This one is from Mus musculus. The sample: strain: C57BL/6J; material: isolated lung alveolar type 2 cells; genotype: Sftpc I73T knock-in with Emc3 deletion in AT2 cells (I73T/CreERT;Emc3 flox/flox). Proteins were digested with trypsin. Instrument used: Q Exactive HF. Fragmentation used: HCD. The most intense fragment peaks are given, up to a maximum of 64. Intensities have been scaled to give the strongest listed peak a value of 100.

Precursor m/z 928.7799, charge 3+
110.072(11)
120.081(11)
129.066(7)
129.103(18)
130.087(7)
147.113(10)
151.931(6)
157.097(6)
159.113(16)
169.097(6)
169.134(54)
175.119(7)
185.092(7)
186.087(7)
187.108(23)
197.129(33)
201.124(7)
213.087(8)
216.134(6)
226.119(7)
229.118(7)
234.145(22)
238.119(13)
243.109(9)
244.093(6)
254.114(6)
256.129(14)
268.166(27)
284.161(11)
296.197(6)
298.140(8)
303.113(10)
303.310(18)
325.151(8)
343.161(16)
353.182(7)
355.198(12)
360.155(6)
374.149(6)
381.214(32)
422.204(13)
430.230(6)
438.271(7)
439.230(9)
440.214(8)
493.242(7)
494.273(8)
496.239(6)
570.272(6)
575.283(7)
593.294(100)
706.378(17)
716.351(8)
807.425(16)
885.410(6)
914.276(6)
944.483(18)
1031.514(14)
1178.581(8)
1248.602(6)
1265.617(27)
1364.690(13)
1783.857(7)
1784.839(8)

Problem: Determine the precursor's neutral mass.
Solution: The neutral mass is 2783.318 Da, from (m/z − 1.00728) × 3.

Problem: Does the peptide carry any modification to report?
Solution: Modifications to report: none.

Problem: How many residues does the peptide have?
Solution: Residue count: 28.

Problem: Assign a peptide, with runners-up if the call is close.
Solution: VSSSPVANGMASGSSTVSFSHTLPDFSK (99%)

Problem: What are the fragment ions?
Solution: 110.072 H immonium, 120.081 F immonium, 129.103 y1-H2O, 130.087 y1-NH3, 147.113 y1, 157.097 internal-SP-CO, 159.113 a2, 169.097 b2-H2O, 169.134 internal-PV-CO, 185.092 internal-SP, 186.087 internal-AN, 187.108 b2, 197.129 internal-PV, 201.124 internal-TV, 213.087 internal-PD, 216.134 y2-H2O, 234.145 y2, 243.109 internal-ANG, 256.129 b3-H2O, 268.166 internal-PVA, 284.161 internal-SPV, 303.113 internal-NGM, 343.161 b4-H2O, 355.198 internal-SPVA, 360.155 internal-PDF, 374.149 internal-ANGM, 381.214 y3, 439.230 internal-SHTL, 440.214 b5-H2O, 496.239 y4, 570.272 internal-PVANGM, 575.283 y5-H2O, 593.294 y5, 706.378 y6, 807.425 y7, 944.483 y8, 1031.514 y9, 1178.581 y10, 1248.602 y11-NH3, 1265.617 y11, 1364.690 y12, 1783.857 y17